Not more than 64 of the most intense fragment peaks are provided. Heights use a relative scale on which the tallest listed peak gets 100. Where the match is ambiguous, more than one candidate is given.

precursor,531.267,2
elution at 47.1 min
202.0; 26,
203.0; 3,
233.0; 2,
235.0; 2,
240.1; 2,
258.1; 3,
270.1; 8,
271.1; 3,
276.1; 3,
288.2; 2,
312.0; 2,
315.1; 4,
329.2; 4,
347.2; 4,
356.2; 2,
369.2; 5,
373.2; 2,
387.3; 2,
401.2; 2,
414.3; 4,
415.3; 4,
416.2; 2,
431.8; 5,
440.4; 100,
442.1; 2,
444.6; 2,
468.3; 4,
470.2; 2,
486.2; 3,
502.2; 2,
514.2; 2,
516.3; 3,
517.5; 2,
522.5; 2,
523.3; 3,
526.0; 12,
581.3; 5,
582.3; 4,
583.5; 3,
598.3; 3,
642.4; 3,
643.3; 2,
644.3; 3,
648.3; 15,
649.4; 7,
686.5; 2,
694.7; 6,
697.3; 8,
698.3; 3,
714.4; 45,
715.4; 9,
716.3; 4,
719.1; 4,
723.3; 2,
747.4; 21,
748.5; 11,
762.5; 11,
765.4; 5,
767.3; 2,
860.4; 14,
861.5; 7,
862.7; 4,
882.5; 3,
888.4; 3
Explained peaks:
* 276.1 = y2
* 347.2 = y3
* 648.3 = y5
* 747.4 = y6
* 860.4 = y7
* 202.0 = b2
* 315.1 = b3
* 414.3 = b4
* 715.4 = b6
* 329.2 = y3-H2O
* 516.3 = y4-NH3
* 697.3 = b6-H2O
* 649.4 = y5 isotope
* 716.3 = b6 isotope
* 748.5 = y6 isotope
* 861.5 = y7 isotope
First choice: SNIVDWAEK, probability 98%
Modified residues: none
Formula: C47H72N12O16
Backbone bonds with an ion: 5 of 8
Precursor neutral mass: 1060.519 Da
Residues whose order the peaks leave open: S1-N2, D5-W6, E8-K9

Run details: The sample originates from Arabidopsis thaliana. Proteolysis was carried out with trypsin. Fragmentation by HCD; spectra measured on Orbitrap Fusion. MS2 resolution: low (0.5 m/z tolerance).